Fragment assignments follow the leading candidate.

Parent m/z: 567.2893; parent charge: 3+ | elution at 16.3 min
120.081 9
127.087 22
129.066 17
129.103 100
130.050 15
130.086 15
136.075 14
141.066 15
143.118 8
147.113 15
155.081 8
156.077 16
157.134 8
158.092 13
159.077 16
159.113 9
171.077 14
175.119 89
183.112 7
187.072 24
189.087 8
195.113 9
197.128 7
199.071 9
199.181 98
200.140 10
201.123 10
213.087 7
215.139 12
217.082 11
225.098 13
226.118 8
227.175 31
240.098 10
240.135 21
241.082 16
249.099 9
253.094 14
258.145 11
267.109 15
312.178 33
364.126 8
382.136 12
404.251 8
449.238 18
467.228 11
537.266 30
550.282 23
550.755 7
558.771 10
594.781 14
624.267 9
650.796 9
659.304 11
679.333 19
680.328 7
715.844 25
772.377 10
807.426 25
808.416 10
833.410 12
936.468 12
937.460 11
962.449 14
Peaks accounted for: no assignments
Peptide call: not identified
Observed mass: 1698.846 Da

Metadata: Digest: trypsin. Fragmentation: HCD.